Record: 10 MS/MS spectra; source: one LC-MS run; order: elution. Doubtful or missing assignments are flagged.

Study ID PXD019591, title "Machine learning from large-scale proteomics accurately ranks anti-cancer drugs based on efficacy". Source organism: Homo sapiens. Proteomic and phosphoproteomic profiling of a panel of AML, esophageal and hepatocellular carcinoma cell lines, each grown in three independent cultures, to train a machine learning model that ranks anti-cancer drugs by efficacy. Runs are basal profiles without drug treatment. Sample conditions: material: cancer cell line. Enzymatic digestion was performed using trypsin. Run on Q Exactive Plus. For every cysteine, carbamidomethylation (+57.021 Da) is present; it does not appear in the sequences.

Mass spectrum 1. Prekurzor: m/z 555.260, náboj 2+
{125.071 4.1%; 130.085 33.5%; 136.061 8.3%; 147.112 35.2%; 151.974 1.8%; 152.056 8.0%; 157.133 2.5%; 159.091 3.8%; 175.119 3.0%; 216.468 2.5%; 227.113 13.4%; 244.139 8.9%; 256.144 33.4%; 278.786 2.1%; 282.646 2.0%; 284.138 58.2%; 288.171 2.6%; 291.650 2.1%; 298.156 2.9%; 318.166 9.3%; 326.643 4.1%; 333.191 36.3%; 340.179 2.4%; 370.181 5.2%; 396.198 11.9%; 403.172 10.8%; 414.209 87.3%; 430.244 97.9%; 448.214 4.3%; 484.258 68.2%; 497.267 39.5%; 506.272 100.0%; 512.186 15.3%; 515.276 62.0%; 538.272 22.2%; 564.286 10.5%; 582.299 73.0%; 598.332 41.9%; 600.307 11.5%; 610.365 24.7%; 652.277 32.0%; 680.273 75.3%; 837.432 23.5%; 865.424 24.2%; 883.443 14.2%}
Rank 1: SRTS(ph)PAPWK 0.85; else SRT(ph)SPAPWK 0.10
The peaks do not settle the modification site.
Chemical formula: C46H73N14O16P; Intensity explained: 74%; Protein's organism: Homo sapiens; Observed mass: 1108.505 Da
Ion assignments (best match):
mz,ion
130.085,y1-NH3
147.112,y1
159.091,W immonium
227.113,b2-NH3
244.139,b2
256.144,internal PW-CO
284.138,internal PW
291.650,b6-H3PO4++
333.191,y2
340.179,b7-H3PO4++
414.209,b4-H3PO4
430.244,y3
484.258,y4-NH3
506.272,p-H3PO4++
512.186,b4
582.299,b6-H3PO4
598.332,y5
652.277,a6
680.273,b6
865.424,b8-H3PO4

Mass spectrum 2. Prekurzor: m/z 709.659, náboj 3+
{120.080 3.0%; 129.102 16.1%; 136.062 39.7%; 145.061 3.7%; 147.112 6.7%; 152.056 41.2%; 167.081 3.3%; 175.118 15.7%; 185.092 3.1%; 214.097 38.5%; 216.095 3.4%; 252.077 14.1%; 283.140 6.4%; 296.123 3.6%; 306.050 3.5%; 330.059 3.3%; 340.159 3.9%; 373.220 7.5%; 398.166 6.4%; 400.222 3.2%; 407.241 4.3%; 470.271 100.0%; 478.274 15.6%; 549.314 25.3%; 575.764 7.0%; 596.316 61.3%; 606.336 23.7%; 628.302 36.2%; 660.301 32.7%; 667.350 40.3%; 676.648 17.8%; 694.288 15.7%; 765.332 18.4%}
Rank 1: GLVHAAGPGQDSGSQAGS(ph)PPTR 0.90
Chemical formula: C84H136N29O34P; Intensity explained: 56%; Protein's organism: Homo sapiens; Observed mass: 2125.955 Da
Ion assignments:
mz,ion
145.061,internal SG
175.118,y1
283.140,internal PGQ
340.159,internal GPGQ
373.220,y3
398.166,internal PGQD
407.241,b4
470.271,y4
478.274,b5
549.314,b6
596.316,y6-H3PO4
606.336,b7
667.350,y7-H3PO4
694.288,y6
765.332,y7

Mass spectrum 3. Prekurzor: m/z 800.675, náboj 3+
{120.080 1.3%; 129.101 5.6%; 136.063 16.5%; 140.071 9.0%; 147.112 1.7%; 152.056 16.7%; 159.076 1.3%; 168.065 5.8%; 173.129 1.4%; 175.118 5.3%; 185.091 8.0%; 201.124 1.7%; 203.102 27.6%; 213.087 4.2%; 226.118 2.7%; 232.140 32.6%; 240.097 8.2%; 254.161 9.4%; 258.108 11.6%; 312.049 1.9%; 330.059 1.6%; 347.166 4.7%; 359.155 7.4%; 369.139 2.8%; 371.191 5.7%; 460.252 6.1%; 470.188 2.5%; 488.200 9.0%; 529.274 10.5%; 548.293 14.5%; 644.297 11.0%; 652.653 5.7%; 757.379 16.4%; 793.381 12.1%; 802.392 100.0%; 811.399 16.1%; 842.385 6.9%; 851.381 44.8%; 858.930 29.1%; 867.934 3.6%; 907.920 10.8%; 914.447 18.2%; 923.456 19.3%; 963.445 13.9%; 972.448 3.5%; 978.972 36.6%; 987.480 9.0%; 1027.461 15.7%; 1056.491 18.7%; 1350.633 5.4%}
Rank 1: TEQELPRPQS(ph)PSDLDS(ph)LDGR 0.98
Chemical formula: C92H152N28O43P2; Intensity explained: 35%; Protein's organism: Homo sapiens; Observed mass: 2399.003 Da
Ion assignments:
mz,ion
175.118,y1
203.102,a2
213.087,b2-H2O
232.140,y2
347.166,y3
359.155,b3
371.191,internal QEL
460.252,y4
470.188,b4-H2O
488.200,b4
529.274,y5-H3PO4
644.297,y6-H3PO4
757.379,y7-H3PO4
851.381,y15-H3PO4++
907.920,y16-H3PO4++
972.448,y17-H3PO4++
1056.491,y10-H3PO4

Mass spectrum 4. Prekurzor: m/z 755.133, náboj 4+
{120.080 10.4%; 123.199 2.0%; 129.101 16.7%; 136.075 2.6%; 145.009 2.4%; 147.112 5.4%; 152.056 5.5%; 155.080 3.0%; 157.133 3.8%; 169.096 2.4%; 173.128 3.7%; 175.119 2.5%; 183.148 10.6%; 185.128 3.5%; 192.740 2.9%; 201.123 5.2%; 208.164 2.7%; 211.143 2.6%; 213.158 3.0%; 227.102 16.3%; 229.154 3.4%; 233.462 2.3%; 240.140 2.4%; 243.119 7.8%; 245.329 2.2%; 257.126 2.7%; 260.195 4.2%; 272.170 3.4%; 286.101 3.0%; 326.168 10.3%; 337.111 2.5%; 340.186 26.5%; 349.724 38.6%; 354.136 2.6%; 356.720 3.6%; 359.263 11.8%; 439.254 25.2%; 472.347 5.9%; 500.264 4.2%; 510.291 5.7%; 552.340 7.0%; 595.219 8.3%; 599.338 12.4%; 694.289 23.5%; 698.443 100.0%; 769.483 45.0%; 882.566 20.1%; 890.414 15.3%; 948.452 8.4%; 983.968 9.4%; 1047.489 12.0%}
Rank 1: IKEEVLS(ph)ESEAENQQAGAAALAPEIVIK 0.50; else IKEEVLSES(ph)EAENQQAGAAALAPEIVIK 0.40
The peaks do not settle the modification site.
Protein's organism: Homo sapiens; Observed mass: 3016.503 Da
Ion assignments (best match):
mz,ion
129.101,y1-H2O
147.112,y1
157.133,internal AL-CO
169.096,internal AP
185.128,internal AL
213.158,internal VL
227.102,internal PE
257.126,internal QQ
260.195,y2
340.186,internal PEI
349.724,y6++
356.720,b6++
359.263,y3
439.254,internal PEIV
472.347,y4
500.264,b4
552.340,internal PEIVI
599.338,b5
698.443,y6
769.483,y7
882.566,y8
948.452,b18-H3PO4++
983.968,b19-H3PO4++

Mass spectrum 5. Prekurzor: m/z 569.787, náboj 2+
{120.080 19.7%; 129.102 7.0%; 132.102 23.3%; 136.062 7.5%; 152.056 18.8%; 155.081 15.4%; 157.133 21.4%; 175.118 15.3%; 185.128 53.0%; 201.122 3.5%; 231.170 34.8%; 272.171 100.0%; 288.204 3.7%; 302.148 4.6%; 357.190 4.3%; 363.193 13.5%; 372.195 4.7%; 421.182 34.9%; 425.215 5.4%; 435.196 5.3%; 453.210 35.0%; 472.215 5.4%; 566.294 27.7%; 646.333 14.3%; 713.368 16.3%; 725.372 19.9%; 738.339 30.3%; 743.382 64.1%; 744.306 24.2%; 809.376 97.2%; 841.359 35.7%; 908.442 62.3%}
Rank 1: LALPGFST(ph)PR 0.80; else LALPGFS(ph)TPR 0.20
The peaks do not settle the modification site.
Protein's organism: Homo sapiens; Observed mass: 1137.559 Da
Ion assignments (best match):
mz,ion
120.080,F immonium
155.081,internal PG
157.133,a2
175.118,y1
185.128,b2
272.171,y2
302.148,internal PGF
372.195,y7-H3PO4++
421.182,y7++
646.333,y6-H3PO4
743.382,y7-H3PO4
744.306,y6
841.359,y7

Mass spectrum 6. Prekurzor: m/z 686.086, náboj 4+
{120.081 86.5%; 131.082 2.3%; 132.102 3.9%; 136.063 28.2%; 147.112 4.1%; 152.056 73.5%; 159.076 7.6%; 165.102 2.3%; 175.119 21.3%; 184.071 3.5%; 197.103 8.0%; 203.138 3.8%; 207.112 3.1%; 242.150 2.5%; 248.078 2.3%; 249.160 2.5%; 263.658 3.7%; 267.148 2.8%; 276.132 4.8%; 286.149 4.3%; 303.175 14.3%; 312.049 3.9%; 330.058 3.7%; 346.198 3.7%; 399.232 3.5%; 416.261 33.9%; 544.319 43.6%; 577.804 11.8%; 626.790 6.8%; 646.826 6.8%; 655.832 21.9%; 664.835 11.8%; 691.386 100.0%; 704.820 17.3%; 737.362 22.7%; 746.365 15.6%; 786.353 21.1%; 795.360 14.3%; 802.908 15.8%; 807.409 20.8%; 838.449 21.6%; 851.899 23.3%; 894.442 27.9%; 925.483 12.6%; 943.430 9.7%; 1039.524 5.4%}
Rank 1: GRPEQLGS(ph)PLHSSYLNSFFQLQR 0.99
Chemical formula: C119H182N35O38P; Intensity explained: 70%; Protein's organism: Homo sapiens; Observed mass: 2740.315 Da
Ion assignments:
mz,ion
120.081,F immonium
175.119,y1
197.103,b2-NH3
242.150,internal QL
276.132,b5-NH3++
286.149,y2-NH3
303.175,y2
346.198,y5++
399.232,y3-NH3
416.261,y3
544.319,y4
577.804,b11-H3PO4++
626.790,b11++
664.835,b13-H3PO4++
691.386,y5
704.820,b13-H2O++
746.365,b14-H3PO4++
786.353,b14-H2O++
795.360,b14++
802.908,b15-H3PO4++
807.409,b8-H3PO4
838.449,y6
851.899,b15++
925.483,y7
943.430,b17-H2O++
1039.524,y8

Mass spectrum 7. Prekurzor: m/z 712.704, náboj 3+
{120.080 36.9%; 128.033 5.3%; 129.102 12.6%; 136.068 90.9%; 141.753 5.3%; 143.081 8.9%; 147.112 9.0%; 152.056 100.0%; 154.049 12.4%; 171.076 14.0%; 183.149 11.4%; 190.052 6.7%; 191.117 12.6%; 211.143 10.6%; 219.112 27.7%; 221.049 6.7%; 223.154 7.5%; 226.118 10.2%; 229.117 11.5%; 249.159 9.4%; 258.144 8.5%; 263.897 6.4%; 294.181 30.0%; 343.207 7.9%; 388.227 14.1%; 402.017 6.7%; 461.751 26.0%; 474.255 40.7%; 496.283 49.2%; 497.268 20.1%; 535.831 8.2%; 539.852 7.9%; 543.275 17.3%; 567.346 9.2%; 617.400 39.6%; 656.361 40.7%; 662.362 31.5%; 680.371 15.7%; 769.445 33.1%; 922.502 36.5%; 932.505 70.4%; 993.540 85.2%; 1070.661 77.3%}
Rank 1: REPIPSLEAIYLLS(ph)PTEK 0.99
Chemical formula: C94H155N22O32P; Intensity explained: 50%; Protein's organism: Homo sapiens; Observed mass: 2135.090 Da
Ion assignments:
mz,ion
129.102,y1-H2O
147.112,y1
183.149,internal PI-CO
211.143,internal PI
229.117,y4-NH3++
258.144,y2-H2O
388.227,b7-H2O++
461.751,b8++
474.255,y4
496.283,b4
497.268,b9++
543.275,y5-H3PO4
656.361,y6-H3PO4
662.362,b6-H2O
680.371,b6
769.445,y7-H3PO4
922.502,b8
932.505,y8-H3PO4
993.540,b9

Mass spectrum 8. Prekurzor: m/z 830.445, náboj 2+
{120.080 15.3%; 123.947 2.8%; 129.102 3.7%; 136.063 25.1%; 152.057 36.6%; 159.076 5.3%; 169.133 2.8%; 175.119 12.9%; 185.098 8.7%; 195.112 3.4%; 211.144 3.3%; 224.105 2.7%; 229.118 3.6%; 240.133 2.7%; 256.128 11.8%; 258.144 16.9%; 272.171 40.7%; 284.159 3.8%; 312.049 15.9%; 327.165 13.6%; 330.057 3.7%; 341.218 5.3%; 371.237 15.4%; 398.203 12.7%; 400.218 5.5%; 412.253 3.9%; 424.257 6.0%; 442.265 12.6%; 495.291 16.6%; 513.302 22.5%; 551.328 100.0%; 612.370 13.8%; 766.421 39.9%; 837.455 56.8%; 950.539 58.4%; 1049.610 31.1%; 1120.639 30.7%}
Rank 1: TGVLAAVLASQPS(ph)IPR 0.98
Chemical formula: C70H123N20O24P; Intensity explained: 72%; Protein's organism: Homo sapiens; Observed mass: 1658.875 Da
Ion assignments:
mz,ion
159.076,b2
175.119,y1
211.144,internal IP
240.133,b3-H2O
258.144,b3
272.171,y2
341.218,internal GVLA
400.218,internal LASQ
424.257,b5-H2O
442.265,b5
495.291,b6-H2O
513.302,b6
551.328,y5-H3PO4
612.370,b7
766.421,y7-H3PO4
837.455,y8-H3PO4
950.539,y9-H3PO4
1049.610,y10-H3PO4
1120.639,y11-H3PO4

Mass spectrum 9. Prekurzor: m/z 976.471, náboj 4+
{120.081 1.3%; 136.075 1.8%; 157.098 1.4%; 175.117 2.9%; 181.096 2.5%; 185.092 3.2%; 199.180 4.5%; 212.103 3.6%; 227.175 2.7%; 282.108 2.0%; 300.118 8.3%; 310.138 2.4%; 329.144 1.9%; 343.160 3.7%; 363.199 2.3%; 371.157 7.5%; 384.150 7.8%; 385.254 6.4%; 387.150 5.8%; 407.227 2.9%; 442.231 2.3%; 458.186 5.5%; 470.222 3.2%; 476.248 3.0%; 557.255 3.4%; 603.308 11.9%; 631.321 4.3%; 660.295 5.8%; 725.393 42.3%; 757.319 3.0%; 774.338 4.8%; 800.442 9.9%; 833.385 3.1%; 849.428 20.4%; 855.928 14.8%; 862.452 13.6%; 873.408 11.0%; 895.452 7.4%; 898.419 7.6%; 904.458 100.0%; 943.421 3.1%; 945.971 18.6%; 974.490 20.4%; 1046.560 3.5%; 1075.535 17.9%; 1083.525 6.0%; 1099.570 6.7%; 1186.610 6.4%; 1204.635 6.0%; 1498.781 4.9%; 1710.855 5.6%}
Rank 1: LLPNGDYLNVSPSDAVTTGT(ph)PPDFFSAALHPGGEPLR 0.90
Chemical formula: C172H261N44O58P; Intensity explained: 78%; Protein's organism: Homo sapiens; Observed mass: 3901.855 Da
Ion assignments:
mz,ion
120.081,F immonium
136.075,Y immonium
157.098,internal SP-CO
175.117,y1
185.092,internal SP
199.180,a2
212.103,internal PN
227.175,b2
282.108,internal PSD-H2O
300.118,internal PSD
310.138,internal PPD
363.199,y7++
371.157,internal PSDA
384.150,internal PNGD
385.254,y3
387.150,internal SPSD
470.222,internal PSDAV
603.308,y17+++
660.295,internal PNGDYL
725.393,y7
855.928,y16++
862.452,y8
895.452,y17-H2O++
904.458,y17++
945.971,y18-H3PO4++
974.490,y19-H3PO4++
1046.560,y10
1075.535,y21-H3PO4++
1099.570,b10
1186.610,b11
1204.635,y12
1498.781,y14
1710.855,y16

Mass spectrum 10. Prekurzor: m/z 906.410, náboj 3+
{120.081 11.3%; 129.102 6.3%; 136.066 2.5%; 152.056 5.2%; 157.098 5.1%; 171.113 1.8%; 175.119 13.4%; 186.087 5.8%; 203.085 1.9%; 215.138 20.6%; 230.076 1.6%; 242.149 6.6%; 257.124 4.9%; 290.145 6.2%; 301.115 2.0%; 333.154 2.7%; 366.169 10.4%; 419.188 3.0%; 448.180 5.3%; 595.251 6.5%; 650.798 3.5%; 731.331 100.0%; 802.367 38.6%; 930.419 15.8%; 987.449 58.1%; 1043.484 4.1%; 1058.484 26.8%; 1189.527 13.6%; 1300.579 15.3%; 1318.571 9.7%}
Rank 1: FGQDFSTFLEAGVEMAGQAPSQEDR 0.99
Chemical formula: C117H173N31O42S; Intensity explained: 90%; Protein's organism: Homo sapiens; Observed mass: 2716.208 Da
Ion assignments:
mz,ion
120.081,F immonium
129.102,internal GV-CO
157.098,internal GV
175.119,y1
186.087,internal GQ
203.085,internal MA
257.124,internal AGQ
290.145,y2
301.115,internal GQD
333.154,b3
366.169,y6++
419.188,y3
448.180,b4
595.251,b5
731.331,y6
802.367,y7
930.419,y8
987.449,y9
1043.484,b9
1058.484,y10
1189.527,y11
1300.579,b12
1318.571,y12